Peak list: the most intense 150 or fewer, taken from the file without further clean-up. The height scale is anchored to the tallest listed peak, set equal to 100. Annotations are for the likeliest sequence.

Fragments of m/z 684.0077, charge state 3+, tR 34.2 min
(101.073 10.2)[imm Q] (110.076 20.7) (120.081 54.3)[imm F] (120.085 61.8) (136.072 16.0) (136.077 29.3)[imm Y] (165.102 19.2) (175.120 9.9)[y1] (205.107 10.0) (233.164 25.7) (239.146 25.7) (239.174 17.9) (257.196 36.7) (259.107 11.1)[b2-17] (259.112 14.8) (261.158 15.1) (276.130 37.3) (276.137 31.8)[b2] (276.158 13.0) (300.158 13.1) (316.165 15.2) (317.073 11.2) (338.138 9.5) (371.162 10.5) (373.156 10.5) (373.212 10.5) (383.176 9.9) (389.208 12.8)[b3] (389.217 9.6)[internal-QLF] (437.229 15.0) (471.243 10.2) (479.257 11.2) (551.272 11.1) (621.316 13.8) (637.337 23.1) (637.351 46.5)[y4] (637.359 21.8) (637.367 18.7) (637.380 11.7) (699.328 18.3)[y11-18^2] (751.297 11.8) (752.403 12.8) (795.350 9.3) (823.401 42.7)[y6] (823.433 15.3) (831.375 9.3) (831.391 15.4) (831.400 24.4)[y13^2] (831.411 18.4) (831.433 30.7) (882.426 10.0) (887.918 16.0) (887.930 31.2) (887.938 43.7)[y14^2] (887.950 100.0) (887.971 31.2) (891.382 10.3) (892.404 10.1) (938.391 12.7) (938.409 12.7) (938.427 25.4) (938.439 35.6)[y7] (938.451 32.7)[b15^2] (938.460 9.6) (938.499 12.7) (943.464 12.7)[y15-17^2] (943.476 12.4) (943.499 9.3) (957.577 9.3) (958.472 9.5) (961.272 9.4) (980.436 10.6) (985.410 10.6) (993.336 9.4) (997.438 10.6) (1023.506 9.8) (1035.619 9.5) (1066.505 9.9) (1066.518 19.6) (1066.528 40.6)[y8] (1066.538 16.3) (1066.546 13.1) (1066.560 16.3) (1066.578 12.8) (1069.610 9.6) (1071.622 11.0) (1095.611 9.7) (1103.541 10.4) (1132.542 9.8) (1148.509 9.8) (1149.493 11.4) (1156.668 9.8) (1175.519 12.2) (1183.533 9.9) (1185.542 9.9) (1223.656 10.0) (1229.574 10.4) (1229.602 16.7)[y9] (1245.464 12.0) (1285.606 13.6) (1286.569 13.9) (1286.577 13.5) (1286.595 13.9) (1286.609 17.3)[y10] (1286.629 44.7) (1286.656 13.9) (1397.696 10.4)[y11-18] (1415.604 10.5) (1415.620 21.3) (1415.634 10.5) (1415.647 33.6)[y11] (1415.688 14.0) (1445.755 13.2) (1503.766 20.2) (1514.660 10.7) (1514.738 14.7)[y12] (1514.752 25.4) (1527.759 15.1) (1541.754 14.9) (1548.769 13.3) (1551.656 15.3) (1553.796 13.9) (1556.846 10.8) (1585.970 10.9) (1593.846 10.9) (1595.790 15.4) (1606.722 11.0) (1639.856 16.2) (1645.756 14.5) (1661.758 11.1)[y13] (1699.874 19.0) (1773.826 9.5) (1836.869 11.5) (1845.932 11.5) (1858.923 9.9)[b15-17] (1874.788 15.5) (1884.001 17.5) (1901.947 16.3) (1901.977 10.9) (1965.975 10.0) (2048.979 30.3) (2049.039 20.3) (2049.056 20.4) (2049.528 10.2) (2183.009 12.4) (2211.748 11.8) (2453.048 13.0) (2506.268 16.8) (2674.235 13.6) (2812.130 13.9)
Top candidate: FQLFVEGYKDADYWLR
Probability: 0.99
Modified residues: none | Molecular formula: C99H136N22O26 | Calculated monoisotopic mass: 2048.9996 Da | Precursor mass error: +0.8 ppm | Intensity explained: 23% | Bond coverage: 11 of 15 | Order taken from the database: F1-Q2, A11-D12, Y13-L15

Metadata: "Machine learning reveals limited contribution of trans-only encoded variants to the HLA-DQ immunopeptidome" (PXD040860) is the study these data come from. The sample material stems from Homo sapiens. Recorded for this sample: run type: fraction series; strain: IHW09004; material: HLA-homozygous B lymphoblastoid cells; medium: RPMI with 15% fetal bovine serum and sodium pyruvate; extract: HLA-DQ-bound peptides (SPVL3 antibody affinity eluate); fraction: RP-HPLC fraction 26. The peptides were measured without protease digestion. Instrument = TripleTOF 5600.